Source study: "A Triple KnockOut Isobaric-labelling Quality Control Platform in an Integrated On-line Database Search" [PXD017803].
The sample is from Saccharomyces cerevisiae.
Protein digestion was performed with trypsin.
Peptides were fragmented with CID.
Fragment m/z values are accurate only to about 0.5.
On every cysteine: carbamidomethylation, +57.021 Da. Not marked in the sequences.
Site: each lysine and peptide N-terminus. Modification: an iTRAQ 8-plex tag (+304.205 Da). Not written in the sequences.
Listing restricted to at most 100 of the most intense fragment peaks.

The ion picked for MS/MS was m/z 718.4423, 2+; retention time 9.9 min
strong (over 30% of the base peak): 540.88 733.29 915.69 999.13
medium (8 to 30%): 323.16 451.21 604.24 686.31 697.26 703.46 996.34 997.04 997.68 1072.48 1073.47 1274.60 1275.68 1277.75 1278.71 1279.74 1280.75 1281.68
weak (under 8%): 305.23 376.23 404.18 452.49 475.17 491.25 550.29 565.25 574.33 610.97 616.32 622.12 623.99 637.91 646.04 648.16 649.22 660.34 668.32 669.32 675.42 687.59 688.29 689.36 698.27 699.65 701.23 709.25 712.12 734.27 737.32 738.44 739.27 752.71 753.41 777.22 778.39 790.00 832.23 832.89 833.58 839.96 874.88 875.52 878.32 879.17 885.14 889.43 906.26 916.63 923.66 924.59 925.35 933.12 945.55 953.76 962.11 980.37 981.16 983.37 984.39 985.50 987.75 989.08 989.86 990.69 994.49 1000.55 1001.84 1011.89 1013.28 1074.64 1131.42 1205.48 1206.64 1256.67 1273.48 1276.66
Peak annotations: 451.21 y1 | 491.25 b2 | 565.25 y2 | 604.24 b3 | 703.46 b4 | 733.29 y4 | 734.27 y4 isotope | 945.55 y6 | 985.50 b7
Top candidate: GELVPANK - 90%
Modifications: only the fixed ones
Formula: C50[13C]14H110N16[15N]2O18
Calculated mass: 1434.8656 Da
Precursor mass error: +3.1 ppm
Intensity explained: 15%
From protein: Pescadillo homolog (NOP7, P53261)
Position in protein: 439-446
Species: Saccharomyces cerevisiae